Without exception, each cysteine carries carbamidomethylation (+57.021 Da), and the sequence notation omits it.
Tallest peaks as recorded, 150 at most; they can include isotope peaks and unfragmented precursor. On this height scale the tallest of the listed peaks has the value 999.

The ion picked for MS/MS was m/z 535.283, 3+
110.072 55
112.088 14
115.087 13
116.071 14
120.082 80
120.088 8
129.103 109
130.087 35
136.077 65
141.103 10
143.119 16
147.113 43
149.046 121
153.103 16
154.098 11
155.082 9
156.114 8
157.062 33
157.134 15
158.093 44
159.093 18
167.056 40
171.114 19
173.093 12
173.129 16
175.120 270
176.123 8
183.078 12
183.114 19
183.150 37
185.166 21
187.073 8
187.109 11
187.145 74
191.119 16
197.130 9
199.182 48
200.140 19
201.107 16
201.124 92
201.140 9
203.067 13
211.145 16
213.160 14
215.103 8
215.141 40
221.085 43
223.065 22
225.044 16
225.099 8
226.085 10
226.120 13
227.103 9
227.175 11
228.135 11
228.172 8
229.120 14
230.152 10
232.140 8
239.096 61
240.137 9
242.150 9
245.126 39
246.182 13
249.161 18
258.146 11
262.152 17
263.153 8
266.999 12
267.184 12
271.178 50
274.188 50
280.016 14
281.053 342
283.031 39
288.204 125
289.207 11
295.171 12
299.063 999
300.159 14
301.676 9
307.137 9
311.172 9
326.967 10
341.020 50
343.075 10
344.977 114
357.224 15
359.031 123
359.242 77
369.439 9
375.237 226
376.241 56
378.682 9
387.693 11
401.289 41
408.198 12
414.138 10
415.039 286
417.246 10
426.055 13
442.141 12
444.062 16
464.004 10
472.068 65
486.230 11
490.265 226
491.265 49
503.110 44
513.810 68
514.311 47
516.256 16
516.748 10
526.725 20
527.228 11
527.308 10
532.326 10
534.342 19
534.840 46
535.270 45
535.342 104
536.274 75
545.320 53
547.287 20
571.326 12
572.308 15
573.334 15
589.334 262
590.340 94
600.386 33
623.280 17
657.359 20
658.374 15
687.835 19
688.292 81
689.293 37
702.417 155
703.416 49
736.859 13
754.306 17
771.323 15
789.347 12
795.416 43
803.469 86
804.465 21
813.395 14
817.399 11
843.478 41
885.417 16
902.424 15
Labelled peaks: 175.120 [y1], 262.152 [y2], 375.237 [y3], 490.265 [y4], 589.334 [y5], 295.171 [y5²⁺], 702.417 [y6], 803.469 [y7], 203.067 [b2], 688.292 [b6], 902.424 [b8], 158.093 [y1-NH3], 245.126 [y2-NH3], 357.224 [y3-H2O], 571.326 [y5-H2O], 572.308 [y5-NH3], 486.230 [internal NKEN], 112.088 [imm R-NH3], 176.123 [y1 isotope], 376.241 [y3 isotope], 491.265 [y4 isotope], 590.340 [y5 isotope], 689.293 [b6 isotope], 703.416 [y6 isotope]
Top hit: SN[Deamidated]NKENITIVDISR
Probability: 0.80
Alternative assignments: SNN[Deamidated]KENITIVDISR (0.10); SNNKEN[Deamidated]ITIVDISR (0.10)
The peaks do not settle the modification site.
Organism: Homo sapiens
Observed mass: 1602.827 Da

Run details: Sample origin: Homo sapiens. Protein digestion was performed with trypsin. Fragmentation type: HCD.